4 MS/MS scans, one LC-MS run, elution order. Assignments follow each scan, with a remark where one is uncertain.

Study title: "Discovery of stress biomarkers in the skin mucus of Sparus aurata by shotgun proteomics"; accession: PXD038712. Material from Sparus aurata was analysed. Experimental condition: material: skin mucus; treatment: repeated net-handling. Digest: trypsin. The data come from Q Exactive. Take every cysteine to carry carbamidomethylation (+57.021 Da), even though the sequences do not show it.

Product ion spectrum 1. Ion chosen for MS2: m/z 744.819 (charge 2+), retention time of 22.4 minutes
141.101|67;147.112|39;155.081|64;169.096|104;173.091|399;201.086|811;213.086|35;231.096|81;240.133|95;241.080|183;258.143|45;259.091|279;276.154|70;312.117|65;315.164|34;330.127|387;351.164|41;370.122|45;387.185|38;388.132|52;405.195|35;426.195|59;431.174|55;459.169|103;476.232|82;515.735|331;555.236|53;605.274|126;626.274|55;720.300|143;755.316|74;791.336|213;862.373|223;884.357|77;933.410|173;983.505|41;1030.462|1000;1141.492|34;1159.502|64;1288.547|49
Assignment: not identified
Neutral mass: 1487.623 Da

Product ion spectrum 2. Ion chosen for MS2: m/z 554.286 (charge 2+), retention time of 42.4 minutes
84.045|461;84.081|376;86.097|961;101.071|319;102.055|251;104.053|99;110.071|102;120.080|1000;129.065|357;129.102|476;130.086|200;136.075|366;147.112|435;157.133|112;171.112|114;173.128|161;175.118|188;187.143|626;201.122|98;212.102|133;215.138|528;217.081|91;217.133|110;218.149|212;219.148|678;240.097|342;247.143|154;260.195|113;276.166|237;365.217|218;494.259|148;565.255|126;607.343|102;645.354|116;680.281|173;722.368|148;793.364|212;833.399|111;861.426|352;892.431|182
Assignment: FVSEGDGGVIK [likely]
Neutral mass: 1106.557 Da
What each peak is: Imm-E-H2O at 84.05, Imm-K-NH3 at 84.08, Imm-L/I at 86.10, Imm-E at 102.06, Imm-F at 120.08, y1-H2O at 129.10, y1-NH3 at 130.09, y1 at 147.11, a2 at 219.15, b2 at 247.14, y2 at 260.20, y7 at 645.35, y9 at 861.43
Probable second peptide in the scan: EQQDLEFAK (2+, m/z 554.27): y2 at 218.15, y3 at 365.22, y4 at 494.26, y5 at 607.34, y6 at 722.37

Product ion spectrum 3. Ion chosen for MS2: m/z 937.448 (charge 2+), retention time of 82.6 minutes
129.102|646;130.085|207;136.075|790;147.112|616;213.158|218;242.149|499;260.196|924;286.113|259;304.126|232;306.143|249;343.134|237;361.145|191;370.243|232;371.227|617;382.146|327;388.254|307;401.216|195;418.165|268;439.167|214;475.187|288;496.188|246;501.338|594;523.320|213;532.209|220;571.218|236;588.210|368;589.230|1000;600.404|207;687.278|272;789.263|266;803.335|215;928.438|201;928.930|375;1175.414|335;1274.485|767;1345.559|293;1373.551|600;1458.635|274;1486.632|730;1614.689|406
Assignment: no reliable match
Neutral mass: 1872.881 Da

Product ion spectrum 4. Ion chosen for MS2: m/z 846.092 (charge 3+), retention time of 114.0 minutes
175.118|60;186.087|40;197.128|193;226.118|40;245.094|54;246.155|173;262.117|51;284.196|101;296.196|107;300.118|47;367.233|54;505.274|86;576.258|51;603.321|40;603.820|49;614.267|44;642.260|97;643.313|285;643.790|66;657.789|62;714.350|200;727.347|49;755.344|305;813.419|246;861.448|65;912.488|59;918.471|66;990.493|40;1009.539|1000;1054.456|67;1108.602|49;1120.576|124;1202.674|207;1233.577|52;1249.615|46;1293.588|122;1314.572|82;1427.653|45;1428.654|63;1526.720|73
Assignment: none found
Neutral mass: 2535.254 Da
Part of the spectrum fits: FNDQHIPDSPYLVPVVAPANDAR (3+, m/z 845.76): y1 at 175.12, y2 at 246.16, b2 at 262.12, b5 at 642.26, y6 at 643.31, y7 at 714.35, b6 at 755.34, y8 at 813.42, y9 at 912.49, y10 at 1009.54, b9 at 1054.46, b11 at 1314.57, b12 at 1427.65, b13 at 1526.72